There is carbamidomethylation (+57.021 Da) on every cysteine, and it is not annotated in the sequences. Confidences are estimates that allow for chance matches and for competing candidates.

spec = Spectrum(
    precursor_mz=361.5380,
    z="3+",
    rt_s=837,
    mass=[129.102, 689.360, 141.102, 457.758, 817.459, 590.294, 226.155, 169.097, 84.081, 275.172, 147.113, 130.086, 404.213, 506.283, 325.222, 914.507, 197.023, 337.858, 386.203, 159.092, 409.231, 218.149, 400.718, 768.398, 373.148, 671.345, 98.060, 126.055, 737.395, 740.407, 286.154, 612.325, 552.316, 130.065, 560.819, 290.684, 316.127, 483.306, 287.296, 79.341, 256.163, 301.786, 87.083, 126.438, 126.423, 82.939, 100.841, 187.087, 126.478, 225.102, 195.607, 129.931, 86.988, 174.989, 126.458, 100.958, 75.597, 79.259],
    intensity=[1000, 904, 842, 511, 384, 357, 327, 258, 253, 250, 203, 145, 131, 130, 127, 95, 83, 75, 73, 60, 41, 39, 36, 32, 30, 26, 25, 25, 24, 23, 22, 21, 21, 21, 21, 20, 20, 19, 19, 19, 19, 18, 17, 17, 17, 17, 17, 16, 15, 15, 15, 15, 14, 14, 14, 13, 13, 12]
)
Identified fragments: y1 (147.113); y2 (218.149); y3 (275.172); y4 (404.213); y5 (590.294); y6 (689.360); y7 (817.459); y7²⁺ (409.231); y8 (914.507); y8²⁺ (457.758); y9²⁺ (506.283); y9³⁺ (337.858); b2 (169.097); y1-H2O (129.102); y1-NH3 (130.086); y4-H2O (386.203); y6-H2O (671.345); y7-NH3²⁺ (400.718); a2 (141.102); internal-PK (226.155); internal-VW (286.154); internal-WE (316.127); internal-PKV (325.222); internal-WEG (373.148); internal-PPKVWE (737.395); immonium K-NH3 (84.081); immonium W (159.092)
Proposed peptide: APPKVWEGAK (0.99)
Modified residues: none
Molecular formula: C51H79N13O13
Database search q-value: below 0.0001
From protein: Activator of Hsp90 ATPase AHSA1-like N-terminal domain-containing protein (SMACR_00671, A0A8S8ZWQ8)
Organism: Sordaria macrospora
Measured neutral mass: 1081.592 Da

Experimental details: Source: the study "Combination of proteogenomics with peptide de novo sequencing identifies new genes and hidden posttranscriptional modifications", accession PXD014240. The sample material stems from Sordaria macrospora. Conditions of this sample: strain: R19027 (wild type); genotype: wild type; genome: PRJNA391581; material: mycelium; time: 7 days; medium: BMM liquid medium; method: trypsin digestion, pH 8. Digestion was done with trypsin.